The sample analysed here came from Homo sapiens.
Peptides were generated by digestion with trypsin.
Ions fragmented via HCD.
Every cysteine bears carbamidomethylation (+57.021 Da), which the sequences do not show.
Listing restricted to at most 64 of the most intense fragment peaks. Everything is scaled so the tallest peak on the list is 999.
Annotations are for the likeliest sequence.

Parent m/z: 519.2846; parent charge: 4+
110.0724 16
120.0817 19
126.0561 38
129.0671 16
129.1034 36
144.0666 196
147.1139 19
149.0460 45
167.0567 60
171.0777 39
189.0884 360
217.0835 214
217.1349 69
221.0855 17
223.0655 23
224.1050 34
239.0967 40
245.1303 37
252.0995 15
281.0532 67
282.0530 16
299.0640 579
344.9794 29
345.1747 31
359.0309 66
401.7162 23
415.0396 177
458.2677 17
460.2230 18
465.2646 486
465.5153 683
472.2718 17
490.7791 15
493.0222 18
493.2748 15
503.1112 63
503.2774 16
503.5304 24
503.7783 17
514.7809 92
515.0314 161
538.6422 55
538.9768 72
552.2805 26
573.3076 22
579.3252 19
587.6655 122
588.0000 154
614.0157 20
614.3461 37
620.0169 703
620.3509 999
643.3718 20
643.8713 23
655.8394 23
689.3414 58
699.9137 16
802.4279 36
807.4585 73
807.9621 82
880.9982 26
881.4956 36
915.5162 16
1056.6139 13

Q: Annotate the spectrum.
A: {"147.1139": "y1 +K", "552.2805": "y4 +QNY", "689.3414": "y5 +H", "345.1747": "y5²⁺", "802.4279": "y6 +I", "401.7162": "y6²⁺", "915.5162": "y7 +I", "579.3252": "y9²⁺ +EI", "643.3718": "y10²⁺ +K", "699.9137": "y11²⁺ +I", "807.4585": "y13²⁺ +SQ", "538.6422": "y13³⁺", "880.9982": "y14²⁺ +F", "587.6655": "y14³⁺", "620.0169": "y15³⁺ +P", "465.2646": "y15⁴⁺", "217.0835": "b2 +DT", "129.1034": "y1-H2O", "189.0884": "a2", "514.7809": "p-H2O⁴⁺", "515.0314": "p-NH3⁴⁺", "460.2230": "int PFSQ", "573.3076": "int PFSQI", "110.0724": "H immonium", "120.0817": "F immonium", "465.5153": "y15⁴⁺ iso1", "538.9768": "y13³⁺ iso1", "588.0000": "y14³⁺ iso1", "620.3509": "y15³⁺ iso1", "643.8713": "y10²⁺ iso1", "807.9621": "y13²⁺ iso1", "881.4956": "y14²⁺ iso1"}

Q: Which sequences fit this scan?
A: DTPFSQIKEIIIHQNYK, 0.99